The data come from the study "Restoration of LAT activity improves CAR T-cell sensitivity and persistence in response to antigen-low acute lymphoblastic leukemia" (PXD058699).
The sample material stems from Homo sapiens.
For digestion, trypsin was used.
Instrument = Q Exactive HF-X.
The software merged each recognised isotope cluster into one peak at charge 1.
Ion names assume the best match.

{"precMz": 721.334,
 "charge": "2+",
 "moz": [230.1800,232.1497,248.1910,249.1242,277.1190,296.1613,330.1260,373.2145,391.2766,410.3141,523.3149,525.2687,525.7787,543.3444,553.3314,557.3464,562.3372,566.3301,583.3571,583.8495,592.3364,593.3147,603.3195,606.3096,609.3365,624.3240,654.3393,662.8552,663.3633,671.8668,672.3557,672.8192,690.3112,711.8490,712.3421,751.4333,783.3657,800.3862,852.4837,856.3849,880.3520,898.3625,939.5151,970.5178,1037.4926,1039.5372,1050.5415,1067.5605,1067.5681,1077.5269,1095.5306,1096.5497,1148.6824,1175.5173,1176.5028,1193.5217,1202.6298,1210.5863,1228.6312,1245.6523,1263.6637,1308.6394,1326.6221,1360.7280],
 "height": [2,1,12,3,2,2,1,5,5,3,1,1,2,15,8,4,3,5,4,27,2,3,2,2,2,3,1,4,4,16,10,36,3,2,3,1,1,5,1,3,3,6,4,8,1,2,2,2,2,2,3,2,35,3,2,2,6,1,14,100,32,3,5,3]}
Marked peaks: 248.1910 y2 +K[Label:2H(4)]P; 543.3444 y5 +PTP; 970.5178 y8 +QK[Label:2H(4)]S[Phospho]; 1326.6221 b10; 230.1800 y2-18; 1228.6312 b10-98; 672.3557 parent-98^2+; 712.3421 parent-18^2+
Call: Y[Phospho]LDQK[Label:2H(4)]S[Phospho]PTPK[Label:2H(4)]P, probability 35%